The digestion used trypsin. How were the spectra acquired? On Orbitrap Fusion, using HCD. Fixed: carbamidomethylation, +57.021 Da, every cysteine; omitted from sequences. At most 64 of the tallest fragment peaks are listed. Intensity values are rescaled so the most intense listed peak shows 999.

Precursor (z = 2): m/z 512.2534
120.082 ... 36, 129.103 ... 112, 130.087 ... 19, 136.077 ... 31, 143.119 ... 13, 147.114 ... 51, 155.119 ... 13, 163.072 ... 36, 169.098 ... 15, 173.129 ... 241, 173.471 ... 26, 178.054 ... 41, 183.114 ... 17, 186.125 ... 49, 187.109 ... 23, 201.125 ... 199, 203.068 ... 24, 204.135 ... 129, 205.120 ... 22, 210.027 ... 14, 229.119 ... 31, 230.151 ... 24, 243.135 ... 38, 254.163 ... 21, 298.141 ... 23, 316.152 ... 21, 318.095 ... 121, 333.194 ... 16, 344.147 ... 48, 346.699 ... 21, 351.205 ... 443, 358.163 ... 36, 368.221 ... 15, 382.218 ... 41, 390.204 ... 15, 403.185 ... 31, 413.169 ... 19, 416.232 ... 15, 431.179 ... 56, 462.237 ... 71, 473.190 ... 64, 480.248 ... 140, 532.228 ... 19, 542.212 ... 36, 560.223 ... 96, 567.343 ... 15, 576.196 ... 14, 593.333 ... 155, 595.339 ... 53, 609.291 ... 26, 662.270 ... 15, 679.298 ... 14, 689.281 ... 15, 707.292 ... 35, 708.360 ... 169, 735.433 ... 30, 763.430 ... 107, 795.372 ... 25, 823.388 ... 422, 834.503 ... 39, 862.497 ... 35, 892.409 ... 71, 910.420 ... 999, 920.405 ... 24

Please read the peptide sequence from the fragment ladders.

For the precursor at m/z 512.2534 in charge state 2+, the neutral mass is 1022.492 Da.

Series: y; read from: C-terminus; start: water plus a proton (19.018):
y1 147.114: +128.096 = K
y2 204.135: +57.021 = G
y3 351.205: +147.070 = F
y4 480.248: +129.043 = E
y5 593.333: +113.085 = L/I
y6 708.360: +115.027 = D
y7 823.388: +115.028 = D
y8 910.420: +87.032 = S
Remaining mass between the last y ion and MH+: 113.08 = L/I

b series read N-terminus first; origin at a proton (1.007):
b2 201.125: +200.118 = a gap that could be L/I + S, or T + V
b3 316.152: +115.027 = D
b4 431.179: +115.027 = D

Peptide: ISDDLEFGK | calculated mass: 1022.492 Da. Note that the steps do not separate L from I.

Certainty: 0.99
What each peak is: Imm-F = 120.082; y1-H2O = 129.103; y1-NH3 = 130.087; y1 = 147.114; a2 = 173.129; b2-H2O = 183.114; y2-H2O = 186.125; y2-NH3 = 187.109; b2 = 201.125; SD internal = 203.068; y2 = 204.135; DL internal = 229.119; LE internal = 243.135; b3-H2O = 298.141; b3 = 316.152; SDD internal = 318.095; y3-H2O = 333.194; DDL internal = 344.147; y3 = 351.205; DLE internal = 358.163; LEF internal = 390.204; a4 = 403.185; b4-H2O = 413.169; b4 = 431.179; y4-H2O = 462.237; DDLE internal = 473.190; y4 = 480.248; y5 = 593.333; y6 = 708.360; y7 = 823.388; y8-H2O = 892.409; y8 = 910.420